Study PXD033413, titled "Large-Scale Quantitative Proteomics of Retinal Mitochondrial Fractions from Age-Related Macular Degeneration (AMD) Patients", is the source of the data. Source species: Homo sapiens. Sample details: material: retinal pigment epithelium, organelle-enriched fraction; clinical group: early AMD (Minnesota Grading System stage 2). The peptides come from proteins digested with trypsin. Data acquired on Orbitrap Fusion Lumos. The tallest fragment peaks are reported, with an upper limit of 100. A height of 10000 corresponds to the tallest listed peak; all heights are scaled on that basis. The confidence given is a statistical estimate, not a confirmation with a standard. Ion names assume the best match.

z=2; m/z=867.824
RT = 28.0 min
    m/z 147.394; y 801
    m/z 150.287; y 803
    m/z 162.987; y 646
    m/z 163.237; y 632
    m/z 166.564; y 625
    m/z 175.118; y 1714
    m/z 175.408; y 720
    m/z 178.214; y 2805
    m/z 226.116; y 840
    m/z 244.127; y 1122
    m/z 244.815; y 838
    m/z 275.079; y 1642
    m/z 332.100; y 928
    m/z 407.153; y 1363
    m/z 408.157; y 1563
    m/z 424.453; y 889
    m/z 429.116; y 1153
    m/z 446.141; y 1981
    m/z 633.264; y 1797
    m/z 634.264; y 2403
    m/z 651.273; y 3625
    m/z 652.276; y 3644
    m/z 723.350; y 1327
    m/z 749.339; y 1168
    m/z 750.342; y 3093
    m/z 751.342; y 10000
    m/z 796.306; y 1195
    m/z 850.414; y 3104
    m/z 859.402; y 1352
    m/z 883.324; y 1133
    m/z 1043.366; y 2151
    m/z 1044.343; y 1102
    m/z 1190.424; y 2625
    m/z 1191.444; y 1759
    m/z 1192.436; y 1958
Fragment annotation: {"275.079": "b2", "332.100": "b3", "429.116": "b4-17", "446.141": "b4", "796.306": "y6", "883.324": "y7", "1043.366": "y8", "1190.424": "y9"}
Top candidate: NC(cam)GNVFC(cam)SSC(cam)C(cam)NQK (confidence 99%)
Elemental formula: C65H103N23O25S4 | Monoisotopic mass: 1733.6378 Da | Intensity explained: 20% | Bonds covered: 7 of 13 | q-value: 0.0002 | Organism: Homo sapiens | Observed mass: 1733.633 Da | Order not fixed by the main ion series: N1-C2, S9-K14